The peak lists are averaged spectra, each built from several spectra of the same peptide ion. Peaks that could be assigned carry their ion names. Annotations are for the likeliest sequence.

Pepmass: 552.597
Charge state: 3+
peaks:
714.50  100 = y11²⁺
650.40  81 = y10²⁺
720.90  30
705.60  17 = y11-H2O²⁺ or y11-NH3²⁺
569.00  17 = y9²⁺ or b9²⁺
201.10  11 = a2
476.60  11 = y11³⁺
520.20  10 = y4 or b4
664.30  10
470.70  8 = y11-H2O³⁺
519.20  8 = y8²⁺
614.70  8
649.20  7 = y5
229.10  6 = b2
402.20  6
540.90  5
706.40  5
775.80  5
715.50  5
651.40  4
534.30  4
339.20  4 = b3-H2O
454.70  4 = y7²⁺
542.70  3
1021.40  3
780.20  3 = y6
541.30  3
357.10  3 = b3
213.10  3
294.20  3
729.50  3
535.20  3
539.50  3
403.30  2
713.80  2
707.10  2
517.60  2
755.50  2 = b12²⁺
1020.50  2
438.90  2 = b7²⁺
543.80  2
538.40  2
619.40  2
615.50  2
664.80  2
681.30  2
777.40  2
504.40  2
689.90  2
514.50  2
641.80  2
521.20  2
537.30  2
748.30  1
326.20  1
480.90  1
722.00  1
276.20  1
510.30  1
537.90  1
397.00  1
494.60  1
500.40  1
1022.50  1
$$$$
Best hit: DLQYVEKMENQMK
P(correct): 0.99
Calculated mass: 1654.7695 Da | Bonds covered: 7 of 12 | From protein: Noelin (Olfm1, Q62609) | Residues whose order the peaks leave open: D1-L2, Y4-V5, E9-M12

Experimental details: Sampled organism(s): Rattus norvegicus. Fragmented using CID. Fragments were measured at unit resolution, so match them within 0.5 m/z.